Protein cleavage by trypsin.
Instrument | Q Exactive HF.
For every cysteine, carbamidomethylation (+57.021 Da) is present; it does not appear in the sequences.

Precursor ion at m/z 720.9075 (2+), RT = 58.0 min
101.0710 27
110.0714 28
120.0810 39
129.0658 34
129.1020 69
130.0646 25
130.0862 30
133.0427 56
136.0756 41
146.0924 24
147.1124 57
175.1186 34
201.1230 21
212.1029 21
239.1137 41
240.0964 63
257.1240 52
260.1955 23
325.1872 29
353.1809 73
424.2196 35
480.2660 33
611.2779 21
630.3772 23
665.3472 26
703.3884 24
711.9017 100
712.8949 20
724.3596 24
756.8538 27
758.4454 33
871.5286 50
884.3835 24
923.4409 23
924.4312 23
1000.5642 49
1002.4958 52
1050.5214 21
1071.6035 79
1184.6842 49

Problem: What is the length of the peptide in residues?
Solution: The peptide has 12 residues.

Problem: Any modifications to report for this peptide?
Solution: None.

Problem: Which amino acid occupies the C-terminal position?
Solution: Lysine (K)

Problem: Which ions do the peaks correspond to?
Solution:
a1 101.0710
y1-H2O 129.1020
y1-NH3 130.0862
y1 147.1124
b2-H2O 239.1137
b2-NH3 240.0964
b2 257.1240
y2 260.1955
b3-NH3 353.1809
b4-NH3 424.2196
y5 630.3772
prec-H2O^2+ 711.9017
y6 758.4454
y7 871.5286
b8-NH3 923.4409
y8 1000.5642
b9-H2O 1050.5214
y9 1071.6035
y10 1184.6842

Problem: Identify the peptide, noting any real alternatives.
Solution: QQIAELQEQIIK (prob. 0.99)

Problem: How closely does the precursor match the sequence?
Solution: The error is +1.4 ppm, given a calculated m/z of 720.9065.

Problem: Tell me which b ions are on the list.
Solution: b2.